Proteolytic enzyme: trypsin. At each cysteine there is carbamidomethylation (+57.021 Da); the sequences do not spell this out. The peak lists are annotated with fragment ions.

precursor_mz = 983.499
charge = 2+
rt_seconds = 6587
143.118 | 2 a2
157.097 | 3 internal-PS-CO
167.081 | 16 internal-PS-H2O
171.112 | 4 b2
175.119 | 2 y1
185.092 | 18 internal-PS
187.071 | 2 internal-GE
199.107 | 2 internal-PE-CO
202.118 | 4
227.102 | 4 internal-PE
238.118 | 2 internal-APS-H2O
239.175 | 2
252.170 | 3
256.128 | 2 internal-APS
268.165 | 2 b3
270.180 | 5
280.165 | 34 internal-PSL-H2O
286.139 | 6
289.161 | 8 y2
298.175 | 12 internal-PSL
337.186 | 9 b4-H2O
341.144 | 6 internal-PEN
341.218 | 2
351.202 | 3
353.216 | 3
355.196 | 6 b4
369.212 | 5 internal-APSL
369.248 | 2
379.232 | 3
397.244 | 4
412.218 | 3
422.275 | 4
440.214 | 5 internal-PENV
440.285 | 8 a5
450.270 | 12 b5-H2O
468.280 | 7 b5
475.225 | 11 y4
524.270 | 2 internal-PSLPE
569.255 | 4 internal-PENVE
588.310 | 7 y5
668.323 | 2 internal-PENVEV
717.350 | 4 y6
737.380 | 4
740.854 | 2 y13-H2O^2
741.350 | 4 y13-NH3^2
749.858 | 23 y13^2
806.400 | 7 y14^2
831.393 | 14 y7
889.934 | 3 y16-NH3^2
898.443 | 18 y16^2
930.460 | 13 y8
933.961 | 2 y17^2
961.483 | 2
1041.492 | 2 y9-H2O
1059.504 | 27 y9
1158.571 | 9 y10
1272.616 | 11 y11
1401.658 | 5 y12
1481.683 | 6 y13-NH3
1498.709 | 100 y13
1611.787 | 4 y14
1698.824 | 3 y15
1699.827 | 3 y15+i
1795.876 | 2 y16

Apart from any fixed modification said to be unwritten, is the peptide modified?
None.

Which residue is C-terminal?
Residue: arginine (R).

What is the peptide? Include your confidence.
1. VAPSLPENVEVNELGENR (99%)